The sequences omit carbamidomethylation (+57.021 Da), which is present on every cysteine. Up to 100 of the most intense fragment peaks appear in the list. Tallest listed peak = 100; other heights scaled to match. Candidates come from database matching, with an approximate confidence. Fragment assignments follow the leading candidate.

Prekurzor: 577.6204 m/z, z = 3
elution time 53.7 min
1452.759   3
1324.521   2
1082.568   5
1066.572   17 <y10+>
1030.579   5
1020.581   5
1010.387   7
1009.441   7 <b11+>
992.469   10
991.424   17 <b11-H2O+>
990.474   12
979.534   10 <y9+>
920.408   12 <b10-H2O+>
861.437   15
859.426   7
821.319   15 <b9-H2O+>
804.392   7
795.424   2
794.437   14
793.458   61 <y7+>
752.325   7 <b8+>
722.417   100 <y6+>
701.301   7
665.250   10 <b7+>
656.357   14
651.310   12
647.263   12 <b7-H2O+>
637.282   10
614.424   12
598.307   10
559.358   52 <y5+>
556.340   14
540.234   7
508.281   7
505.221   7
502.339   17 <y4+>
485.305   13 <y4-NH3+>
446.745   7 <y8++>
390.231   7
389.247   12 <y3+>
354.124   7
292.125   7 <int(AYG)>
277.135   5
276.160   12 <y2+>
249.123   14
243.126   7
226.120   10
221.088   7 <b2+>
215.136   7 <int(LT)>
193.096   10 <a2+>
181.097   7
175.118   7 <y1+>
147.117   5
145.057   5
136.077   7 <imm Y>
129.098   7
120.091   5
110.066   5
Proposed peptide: GYGCAGVSSVAYGLLTR
Confidence in the match: 99%
Molecular formula: C75H119N21O24S; Error: -3.7 ppm; Intensity explained: 60%; Measured neutral mass: 1729.839 Da; Order not shown by the fragments: G1-Y2, G3-V7

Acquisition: Protease used: trypsin.